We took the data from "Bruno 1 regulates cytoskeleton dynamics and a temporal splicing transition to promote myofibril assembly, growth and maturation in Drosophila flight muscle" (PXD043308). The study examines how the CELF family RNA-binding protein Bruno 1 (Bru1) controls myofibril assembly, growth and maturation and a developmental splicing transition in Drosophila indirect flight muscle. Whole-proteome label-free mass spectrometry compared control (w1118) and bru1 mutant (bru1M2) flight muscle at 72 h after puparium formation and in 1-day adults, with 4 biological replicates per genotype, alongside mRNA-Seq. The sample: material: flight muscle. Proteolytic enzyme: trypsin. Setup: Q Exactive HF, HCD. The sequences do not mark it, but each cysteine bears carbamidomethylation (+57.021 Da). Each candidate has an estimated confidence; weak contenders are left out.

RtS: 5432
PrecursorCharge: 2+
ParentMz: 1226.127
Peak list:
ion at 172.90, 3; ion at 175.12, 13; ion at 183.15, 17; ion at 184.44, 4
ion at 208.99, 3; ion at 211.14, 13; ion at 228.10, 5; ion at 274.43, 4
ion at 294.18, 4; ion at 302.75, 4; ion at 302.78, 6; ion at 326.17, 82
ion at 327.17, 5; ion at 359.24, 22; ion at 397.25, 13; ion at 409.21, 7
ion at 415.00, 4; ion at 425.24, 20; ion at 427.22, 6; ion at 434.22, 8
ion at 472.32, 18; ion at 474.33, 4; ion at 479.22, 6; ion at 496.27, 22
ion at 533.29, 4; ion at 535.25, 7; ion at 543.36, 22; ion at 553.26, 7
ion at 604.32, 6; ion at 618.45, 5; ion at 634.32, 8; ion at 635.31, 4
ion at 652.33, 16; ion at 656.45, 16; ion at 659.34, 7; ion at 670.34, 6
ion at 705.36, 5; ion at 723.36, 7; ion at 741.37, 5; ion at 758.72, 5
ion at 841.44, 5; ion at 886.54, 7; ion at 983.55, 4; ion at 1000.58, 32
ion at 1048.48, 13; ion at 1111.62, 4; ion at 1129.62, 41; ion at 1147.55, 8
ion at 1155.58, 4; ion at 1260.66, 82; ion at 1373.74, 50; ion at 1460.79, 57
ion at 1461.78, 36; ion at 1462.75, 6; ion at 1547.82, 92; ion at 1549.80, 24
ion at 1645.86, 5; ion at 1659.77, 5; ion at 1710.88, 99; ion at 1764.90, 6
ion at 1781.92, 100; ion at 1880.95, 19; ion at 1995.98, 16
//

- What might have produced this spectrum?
  GSTPLDVAYSSLMENTELALALR 99%

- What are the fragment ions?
  1781.92: y16, 1710.88: y15, 1547.82: y14, 326.17: internal PLD, 1260.66: y11, 1460.79: y13, 1373.74: y12, 1129.62: y10, 1000.58: y9, 359.24: y3, 496.27: internal PLDVA, 543.36: y5, 425.24: internal PLDV, 1880.95: y17, 472.32: y4, 183.15: internal PL-28, 1995.98: y18, 656.45: y6, 652.33: b7-18, 175.12: y1, 211.14: internal PL, 659.34: internal PLDVAY, 553.26: b6-18, 886.54: y8, 723.36: b8-18, 1764.90: y16-17, 427.22: internal TPLD, 670.34: b7, 741.37: b8, 228.10: b3-18, 983.55: y9-17, 1111.62: y10-18

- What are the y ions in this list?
  y1, y3, y4, y5, y6, y8, y9, y10, y11, y12, y13, y14, y15, y16, y17 and y18.

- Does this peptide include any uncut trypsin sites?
  No, none.

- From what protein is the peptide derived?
  Ryanodine receptor (RyR, Q24498), residues 2357 to 2379.